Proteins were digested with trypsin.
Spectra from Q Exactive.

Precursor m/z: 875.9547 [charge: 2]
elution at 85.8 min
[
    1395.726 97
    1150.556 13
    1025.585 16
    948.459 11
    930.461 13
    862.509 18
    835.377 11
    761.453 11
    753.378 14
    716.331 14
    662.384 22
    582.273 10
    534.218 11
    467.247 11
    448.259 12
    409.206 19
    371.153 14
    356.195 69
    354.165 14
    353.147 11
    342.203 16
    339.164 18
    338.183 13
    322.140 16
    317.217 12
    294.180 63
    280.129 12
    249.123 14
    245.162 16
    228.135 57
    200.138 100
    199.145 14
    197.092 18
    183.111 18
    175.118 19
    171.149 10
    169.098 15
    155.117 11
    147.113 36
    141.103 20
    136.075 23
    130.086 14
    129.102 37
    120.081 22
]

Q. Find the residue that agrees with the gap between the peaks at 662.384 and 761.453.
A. With a residue mass of 99.068, valine (V) matches the gap of 99.069.

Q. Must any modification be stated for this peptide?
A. Nope.

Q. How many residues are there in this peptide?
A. Its length is 16 residues.

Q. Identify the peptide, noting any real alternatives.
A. NLQPGSEYTVTLMAVK
Reliability: 0.99
Could also be: none found

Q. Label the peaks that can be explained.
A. 129.10 (y(1)-H2O); 130.09 (y(1)-NH3); 136.08 (imm. Y); 147.11 (y(1)); 200.14 (a(2)); 228.14 (b(2)); 317.22 (y(3)); 338.18 (b(3)-H2O); 339.16 (b(3)-NH3); 356.20 (b(3)); 448.26 (y(4)); 534.22 (internal PGSEY); 662.38 (y(6)); 753.38 (y(14)-H2O++); 761.45 (y(7)); 862.51 (y(8)); 1025.59 (y(9)); 1395.73 (y(13))